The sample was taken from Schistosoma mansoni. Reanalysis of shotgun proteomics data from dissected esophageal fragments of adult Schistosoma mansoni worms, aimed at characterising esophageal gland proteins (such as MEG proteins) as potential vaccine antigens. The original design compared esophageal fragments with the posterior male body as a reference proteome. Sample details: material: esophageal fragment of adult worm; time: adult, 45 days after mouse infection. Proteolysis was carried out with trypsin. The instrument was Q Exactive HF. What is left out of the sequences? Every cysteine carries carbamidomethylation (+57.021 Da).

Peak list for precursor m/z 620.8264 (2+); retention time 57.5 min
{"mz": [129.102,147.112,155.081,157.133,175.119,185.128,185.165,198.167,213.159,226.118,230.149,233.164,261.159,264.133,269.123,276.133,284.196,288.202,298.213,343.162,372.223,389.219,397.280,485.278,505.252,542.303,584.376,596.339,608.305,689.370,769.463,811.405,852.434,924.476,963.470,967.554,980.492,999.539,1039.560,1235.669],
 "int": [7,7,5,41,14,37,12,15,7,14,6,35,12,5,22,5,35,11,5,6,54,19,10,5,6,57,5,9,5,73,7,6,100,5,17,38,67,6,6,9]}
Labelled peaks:
* 175.119 = y1 +R
* 485.278 = y5
* 542.303 = y6 +G
* 689.370 = y7 +F
* 852.434 = y8 +Y
* 980.492 = y9 +Q
* 261.159 = b2 +LF
* 389.219 = b3 +Q
* 963.470 = y9-NH3
* 233.164 = a2
* 155.081 = internal GP
* 269.123 = internal GGGP
* 276.133 = internal FQ
Best candidate: LFQYFGGGPVR (0.99)
Modifications: none; Chemical formula: C60H85N15O14; Theoretical neutral mass: 1239.6400 Da; Matched intensity: 53%; Bond coverage: 6 of 10; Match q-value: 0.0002; Protein: Putative syntaxin binding protein-1,2,3 (A0A3Q0KLU6); Taxon: Schistosoma mansoni; Residues whose order the peaks leave open: L1-F2, G7-V10